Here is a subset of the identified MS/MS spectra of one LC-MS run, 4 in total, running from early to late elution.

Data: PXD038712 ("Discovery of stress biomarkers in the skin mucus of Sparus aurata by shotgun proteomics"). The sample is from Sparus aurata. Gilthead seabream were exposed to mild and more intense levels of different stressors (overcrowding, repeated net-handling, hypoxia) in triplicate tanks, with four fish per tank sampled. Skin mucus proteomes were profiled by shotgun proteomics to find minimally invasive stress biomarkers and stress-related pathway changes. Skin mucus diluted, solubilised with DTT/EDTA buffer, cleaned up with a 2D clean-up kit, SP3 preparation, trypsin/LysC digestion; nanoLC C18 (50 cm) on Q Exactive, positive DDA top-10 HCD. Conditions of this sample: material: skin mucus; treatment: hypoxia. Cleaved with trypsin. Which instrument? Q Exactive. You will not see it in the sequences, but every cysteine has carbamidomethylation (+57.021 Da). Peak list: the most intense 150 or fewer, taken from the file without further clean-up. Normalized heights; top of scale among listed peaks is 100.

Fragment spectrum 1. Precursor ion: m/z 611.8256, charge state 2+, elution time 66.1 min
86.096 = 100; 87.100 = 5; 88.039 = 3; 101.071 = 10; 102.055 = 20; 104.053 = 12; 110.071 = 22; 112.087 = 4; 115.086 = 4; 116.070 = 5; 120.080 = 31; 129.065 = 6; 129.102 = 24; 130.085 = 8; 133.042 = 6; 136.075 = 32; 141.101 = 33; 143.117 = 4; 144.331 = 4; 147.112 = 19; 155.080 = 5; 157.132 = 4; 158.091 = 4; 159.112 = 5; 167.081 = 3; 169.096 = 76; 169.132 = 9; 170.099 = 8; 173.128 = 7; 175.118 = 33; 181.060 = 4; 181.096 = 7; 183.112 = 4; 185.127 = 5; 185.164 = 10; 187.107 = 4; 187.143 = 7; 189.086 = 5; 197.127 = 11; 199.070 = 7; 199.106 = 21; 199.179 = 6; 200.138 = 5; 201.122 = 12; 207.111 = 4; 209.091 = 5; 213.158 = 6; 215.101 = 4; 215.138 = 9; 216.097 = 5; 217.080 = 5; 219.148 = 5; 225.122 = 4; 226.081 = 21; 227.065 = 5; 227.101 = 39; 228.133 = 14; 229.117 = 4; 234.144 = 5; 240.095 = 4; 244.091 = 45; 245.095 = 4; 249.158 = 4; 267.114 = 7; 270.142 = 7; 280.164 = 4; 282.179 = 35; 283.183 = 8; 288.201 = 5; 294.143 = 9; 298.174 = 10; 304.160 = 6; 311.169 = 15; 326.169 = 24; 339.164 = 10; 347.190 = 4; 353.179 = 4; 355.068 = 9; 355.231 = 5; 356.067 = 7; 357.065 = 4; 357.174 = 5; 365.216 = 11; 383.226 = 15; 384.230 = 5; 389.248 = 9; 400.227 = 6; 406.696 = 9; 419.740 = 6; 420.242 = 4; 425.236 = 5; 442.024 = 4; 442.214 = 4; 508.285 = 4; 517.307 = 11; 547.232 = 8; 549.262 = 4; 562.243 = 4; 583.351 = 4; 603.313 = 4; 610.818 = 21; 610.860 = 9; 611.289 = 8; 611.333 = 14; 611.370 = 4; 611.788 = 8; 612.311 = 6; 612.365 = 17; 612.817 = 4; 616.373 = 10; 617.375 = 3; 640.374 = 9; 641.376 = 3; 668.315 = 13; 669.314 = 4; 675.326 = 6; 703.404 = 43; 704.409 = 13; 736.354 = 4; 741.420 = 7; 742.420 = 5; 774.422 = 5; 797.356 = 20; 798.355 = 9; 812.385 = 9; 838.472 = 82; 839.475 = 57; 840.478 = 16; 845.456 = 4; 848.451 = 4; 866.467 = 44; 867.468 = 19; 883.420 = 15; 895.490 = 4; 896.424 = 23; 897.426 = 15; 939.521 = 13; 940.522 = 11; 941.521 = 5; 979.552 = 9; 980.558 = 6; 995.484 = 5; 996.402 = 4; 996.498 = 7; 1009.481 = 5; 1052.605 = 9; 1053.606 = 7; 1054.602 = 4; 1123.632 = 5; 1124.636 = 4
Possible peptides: {"ENIYSVQTLR": "firm, 99%"}
Modifications: none
Cleavages seen: 8 of 9
Protein: Epsin 3 (EPN3, A0A671YZP8)
Position in protein: 98-107
Peaks accounted for:
175.118: y1
288.201: y2
389.248: y3
517.307: y4
616.373: y5
703.404: y6
866.467: y7
979.552: y8
244.091: b2
357.174: b3
158.091: y1-NH3
848.451: y7-H2O
226.081: b2-H2O
227.065: b2-NH3
339.164: b3-H2O
102.055: a1
216.097: a2
603.313: precursor-NH3++
86.096: immonium L/I
101.071: immonium Q
112.087: immonium R-NH3
136.075: immonium Y
87.100: immonium L/I 13C
245.095: b2 13C
617.375: y5 13C
704.409: y6 13C
867.468: y7 13C
980.558: y8 13C

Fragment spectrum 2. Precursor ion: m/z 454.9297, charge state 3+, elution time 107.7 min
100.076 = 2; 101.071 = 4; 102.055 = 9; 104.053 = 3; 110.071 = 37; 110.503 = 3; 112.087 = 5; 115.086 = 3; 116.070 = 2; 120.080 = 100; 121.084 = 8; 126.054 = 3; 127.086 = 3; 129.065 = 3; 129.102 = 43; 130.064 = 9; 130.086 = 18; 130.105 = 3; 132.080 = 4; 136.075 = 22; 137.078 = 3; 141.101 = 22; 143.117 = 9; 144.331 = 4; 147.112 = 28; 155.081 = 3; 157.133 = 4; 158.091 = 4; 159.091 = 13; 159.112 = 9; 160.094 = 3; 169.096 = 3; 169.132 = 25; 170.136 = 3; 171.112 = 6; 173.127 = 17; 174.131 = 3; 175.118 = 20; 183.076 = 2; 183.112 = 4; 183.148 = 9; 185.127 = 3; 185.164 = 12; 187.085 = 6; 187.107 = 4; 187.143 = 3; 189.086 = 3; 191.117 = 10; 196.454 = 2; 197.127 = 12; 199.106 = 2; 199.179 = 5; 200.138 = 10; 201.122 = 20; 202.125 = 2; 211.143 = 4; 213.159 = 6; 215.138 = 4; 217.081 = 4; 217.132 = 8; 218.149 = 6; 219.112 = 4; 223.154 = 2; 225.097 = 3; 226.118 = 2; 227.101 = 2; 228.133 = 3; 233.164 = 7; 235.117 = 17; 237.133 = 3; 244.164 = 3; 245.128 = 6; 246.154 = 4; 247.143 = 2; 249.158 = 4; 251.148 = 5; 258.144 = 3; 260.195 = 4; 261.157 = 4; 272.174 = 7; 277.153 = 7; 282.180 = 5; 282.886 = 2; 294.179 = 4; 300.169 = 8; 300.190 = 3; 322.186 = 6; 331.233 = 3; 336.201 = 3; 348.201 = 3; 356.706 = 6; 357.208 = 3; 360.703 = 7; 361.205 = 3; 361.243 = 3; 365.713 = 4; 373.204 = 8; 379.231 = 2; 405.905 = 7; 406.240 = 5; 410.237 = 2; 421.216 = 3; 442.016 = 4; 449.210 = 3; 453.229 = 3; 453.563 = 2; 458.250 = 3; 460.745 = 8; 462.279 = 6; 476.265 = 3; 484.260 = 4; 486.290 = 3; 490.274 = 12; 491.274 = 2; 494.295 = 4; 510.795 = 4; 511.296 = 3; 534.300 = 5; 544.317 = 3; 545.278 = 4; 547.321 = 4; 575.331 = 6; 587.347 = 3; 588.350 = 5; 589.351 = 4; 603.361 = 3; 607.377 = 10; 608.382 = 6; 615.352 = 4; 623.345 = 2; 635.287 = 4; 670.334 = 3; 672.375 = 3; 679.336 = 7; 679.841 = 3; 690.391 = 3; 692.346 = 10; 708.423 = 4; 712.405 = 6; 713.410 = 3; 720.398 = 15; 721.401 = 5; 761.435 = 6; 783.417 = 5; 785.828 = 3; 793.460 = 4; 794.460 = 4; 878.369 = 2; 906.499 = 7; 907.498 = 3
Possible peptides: {"FPVISVPHLPEK": "good, 90%", "FPVISVPHIPEK": "speculative, 10%"}
The I/L forms fit the peaks equally well.
Modifications: none
Cleavages seen: 9 of 11
Peaks accounted for (best match):
147.112: y1
373.204: y3
187.107: y3++
486.290: y4
623.345: y5
720.398: y6
360.703: y6++
410.237: y7++
906.499: y8
405.905: y11+++
245.128: b2
544.317: b5
129.102: y1-H2O
130.086: y1-NH3
258.144: y2-H2O
217.132: a2
282.180: VIS-H2O internal
300.190: VIS internal
348.201: PHL internal
421.216: SVPH internal
102.055: immonium E
110.071: immonium H
120.080: immonium F
121.084: immonium F 13C
130.105: y1-H2O 13C
361.205: y6++ 13C
406.240: y11+++ 13C
721.401: y6 13C
907.498: y8 13C

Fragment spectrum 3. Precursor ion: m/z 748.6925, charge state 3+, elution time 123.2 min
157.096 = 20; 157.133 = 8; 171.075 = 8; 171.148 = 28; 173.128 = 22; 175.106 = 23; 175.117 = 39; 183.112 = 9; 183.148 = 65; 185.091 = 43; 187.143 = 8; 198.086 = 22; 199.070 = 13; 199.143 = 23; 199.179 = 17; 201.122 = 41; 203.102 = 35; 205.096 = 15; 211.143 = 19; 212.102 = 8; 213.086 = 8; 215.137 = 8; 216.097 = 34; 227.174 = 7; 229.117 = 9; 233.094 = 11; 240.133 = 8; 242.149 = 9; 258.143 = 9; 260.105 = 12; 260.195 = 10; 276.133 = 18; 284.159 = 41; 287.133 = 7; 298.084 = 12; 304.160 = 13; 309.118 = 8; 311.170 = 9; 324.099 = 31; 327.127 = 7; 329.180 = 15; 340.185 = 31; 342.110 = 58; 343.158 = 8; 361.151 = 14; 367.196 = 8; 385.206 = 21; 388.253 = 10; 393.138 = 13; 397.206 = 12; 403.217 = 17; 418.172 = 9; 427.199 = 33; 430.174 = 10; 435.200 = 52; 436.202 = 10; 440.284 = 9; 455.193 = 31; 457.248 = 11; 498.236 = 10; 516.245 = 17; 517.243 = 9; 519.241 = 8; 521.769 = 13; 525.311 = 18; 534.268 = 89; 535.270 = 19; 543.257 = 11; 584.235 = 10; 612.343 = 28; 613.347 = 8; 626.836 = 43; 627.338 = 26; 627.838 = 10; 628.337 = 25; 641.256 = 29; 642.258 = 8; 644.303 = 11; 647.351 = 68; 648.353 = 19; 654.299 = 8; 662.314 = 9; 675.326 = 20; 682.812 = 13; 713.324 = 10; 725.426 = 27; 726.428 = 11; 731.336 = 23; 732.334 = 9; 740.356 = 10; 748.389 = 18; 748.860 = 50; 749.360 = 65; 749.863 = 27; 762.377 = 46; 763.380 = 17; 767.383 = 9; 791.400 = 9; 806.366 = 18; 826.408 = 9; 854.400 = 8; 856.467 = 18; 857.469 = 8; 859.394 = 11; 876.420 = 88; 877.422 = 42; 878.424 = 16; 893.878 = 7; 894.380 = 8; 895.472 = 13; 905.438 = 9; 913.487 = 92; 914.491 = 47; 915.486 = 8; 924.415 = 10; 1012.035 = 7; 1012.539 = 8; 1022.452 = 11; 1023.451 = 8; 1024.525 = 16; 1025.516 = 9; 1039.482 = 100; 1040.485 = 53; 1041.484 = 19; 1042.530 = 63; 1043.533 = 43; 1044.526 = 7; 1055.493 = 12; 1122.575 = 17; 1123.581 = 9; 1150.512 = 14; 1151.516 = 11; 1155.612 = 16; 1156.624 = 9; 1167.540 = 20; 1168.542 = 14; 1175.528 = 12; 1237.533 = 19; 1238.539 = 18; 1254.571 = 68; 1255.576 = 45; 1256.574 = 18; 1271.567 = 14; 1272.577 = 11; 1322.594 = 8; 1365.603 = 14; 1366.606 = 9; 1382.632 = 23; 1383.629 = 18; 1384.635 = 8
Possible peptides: {"TTVTMQSIQSQYNDIVMER": "firm, 99%"}
Modifications: none
Cleavages seen: 14 of 18
Protein: Desmoplakin b (LOC115591463, A0A671W225)
Position in protein: 1290-1308
Peaks accounted for:
175.117: y1
304.160: y2
435.200: y3
534.268: y4
647.351: y5
762.377: y6
876.420: y7
1039.482: y8
1167.540: y9
1254.571: y10
1382.632: y11
203.102: b2
403.217: b4
662.314: b6
287.133: y2-NH3
418.172: y3-NH3
859.394: y7-NH3
1022.452: y8-NH3
1150.512: y9-NH3
1365.603: y11-NH3
682.812: y11-H2O++
185.091: b2-H2O
284.159: b3-H2O
385.206: b4-H2O
516.245: b5-H2O
644.303: b6-H2O
731.336: b7-H2O
175.106: a2
173.128: TV-CO internal
183.112: TV-H2O internal
198.086: QS-H2O internal
201.122: TV internal
216.097: QS internal
229.117: DI internal
233.094: TM internal
242.149: IQ internal
260.105: MQ internal
311.170: QSI-H2O internal
329.180: QSI internal
343.158: NDI internal
361.151: TMQ internal
393.138: YND internal
436.202: y3 13C
535.270: y4 13C
648.353: y5 13C
732.334: b7-H2O 13C
763.380: y6 13C
877.422: y7 13C
878.424: y7 13C2
1023.451: y8-NH3 13C
1040.485: y8 13C
1041.484: y8 13C2
1151.516: y9-NH3 13C
1168.542: y9 13C
1255.576: y10 13C
1256.574: y10 13C2
1366.606: y11-NH3 13C
1383.629: y11 13C
1384.635: y11 13C2

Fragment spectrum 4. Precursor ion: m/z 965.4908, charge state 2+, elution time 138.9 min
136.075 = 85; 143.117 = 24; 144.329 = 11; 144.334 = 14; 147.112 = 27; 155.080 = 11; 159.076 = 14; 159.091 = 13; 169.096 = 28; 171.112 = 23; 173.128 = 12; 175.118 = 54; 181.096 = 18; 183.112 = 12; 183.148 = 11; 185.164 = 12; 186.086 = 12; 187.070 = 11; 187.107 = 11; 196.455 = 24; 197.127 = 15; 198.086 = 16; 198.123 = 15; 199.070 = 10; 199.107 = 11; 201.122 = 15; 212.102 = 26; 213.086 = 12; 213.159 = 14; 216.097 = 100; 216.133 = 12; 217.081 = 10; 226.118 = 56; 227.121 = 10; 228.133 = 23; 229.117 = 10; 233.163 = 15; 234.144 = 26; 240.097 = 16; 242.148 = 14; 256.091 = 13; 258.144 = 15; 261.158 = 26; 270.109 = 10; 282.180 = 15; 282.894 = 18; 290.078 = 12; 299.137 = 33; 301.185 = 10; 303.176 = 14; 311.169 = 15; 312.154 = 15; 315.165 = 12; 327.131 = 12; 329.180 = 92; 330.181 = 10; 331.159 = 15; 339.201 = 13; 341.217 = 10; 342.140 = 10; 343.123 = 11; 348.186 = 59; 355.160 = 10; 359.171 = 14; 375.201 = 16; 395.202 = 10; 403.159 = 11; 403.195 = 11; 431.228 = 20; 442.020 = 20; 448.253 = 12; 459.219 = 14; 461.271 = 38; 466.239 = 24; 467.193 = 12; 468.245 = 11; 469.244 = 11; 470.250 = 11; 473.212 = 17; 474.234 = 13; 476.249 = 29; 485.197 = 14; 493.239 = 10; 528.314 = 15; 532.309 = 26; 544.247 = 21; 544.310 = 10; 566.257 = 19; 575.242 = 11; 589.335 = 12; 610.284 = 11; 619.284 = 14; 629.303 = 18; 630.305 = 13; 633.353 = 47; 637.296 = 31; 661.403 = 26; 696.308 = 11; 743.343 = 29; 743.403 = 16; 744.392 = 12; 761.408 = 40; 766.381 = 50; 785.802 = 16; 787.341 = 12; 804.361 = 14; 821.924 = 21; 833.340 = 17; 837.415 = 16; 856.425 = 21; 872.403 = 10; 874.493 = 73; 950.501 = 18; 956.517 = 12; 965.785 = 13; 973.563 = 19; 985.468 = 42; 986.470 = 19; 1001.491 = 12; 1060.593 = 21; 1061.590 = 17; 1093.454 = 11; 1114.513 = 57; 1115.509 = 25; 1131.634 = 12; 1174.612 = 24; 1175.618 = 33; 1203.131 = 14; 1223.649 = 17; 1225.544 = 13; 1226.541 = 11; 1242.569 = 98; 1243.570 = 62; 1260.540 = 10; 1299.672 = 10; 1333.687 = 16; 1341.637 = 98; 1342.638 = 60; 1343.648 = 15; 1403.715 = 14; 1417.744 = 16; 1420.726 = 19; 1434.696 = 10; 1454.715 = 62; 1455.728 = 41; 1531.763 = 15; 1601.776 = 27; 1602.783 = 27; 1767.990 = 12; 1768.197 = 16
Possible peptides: {"TNLFLVQEELNYYQR": "firm, 99%"}
Modifications: none
Cleavages seen: 13 of 14
Protein: RILP-like protein 2 (rilp, A0A671XL02)
Position in protein: 300-314
Peaks accounted for:
175.118: y1
303.176: y2
466.239: y3
629.303: y4
743.343: y5
856.425: y6
985.468: y7
493.239: y7++
1114.513: y8
1242.569: y9
1341.637: y10
1454.715: y11
1601.776: y12
216.097: b2
329.180: b3
476.249: b4
589.335: b5
1225.544: y9-NH3
198.086: b2-H2O
199.070: b2-NH3
311.169: b3-H2O
312.154: b3-NH3
459.219: b4-NH3
301.185: a3
448.253: a4
341.217: LVQ internal
375.201: NLF internal
136.075: immonium Y
330.181: b3 13C
630.305: y4 13C
986.470: y7 13C
1115.509: y8 13C
1226.541: y9-NH3 13C
1243.570: y9 13C
1342.638: y10 13C
1343.648: y10 13C2
1455.728: y11 13C
1602.783: y12 13C